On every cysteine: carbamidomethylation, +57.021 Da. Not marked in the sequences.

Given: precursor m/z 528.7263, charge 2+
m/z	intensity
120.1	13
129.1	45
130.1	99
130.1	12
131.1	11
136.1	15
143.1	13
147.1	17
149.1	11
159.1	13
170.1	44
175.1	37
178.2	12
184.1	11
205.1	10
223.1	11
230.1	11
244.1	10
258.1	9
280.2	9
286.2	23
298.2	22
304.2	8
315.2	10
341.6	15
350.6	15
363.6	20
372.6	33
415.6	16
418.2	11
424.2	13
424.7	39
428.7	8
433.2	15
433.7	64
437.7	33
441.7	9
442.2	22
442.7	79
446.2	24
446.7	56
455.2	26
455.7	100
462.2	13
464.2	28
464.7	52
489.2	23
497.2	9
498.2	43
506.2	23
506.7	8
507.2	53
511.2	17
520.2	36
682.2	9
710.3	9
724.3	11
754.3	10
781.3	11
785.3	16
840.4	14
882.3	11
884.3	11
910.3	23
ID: ENET[+79.9663]KNNK
Assignment confidence: 80%
Close rivals: nothing close
Measured neutral mass: 1055.438 Da
Labelled peaks: 129.1 = y1-H2O | 147.1 = y1 | 244.1 = b2 | 464.7 = y7++ | 682.2 = b5 | 910.3 = b7

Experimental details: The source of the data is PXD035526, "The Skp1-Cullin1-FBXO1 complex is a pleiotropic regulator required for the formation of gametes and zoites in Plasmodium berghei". This sample is of Plasmodium berghei anka origin. Formaldehyde-fixed parasites lysed in RIPA, anti-HA magnetic bead immunoprecipitation, on-bead urea reduction/alkylation and trypsin digestion, C18 desalting; nanoLC-ESI-MS/MS DDA on Q Exactive Plus or Orbitrap Fusion Lumos, 90 min C18 gradient. The sample: strain: ANKA; extract: anti-HA co-immunoprecipitation. Fragment tolerance: 0.5 m/z.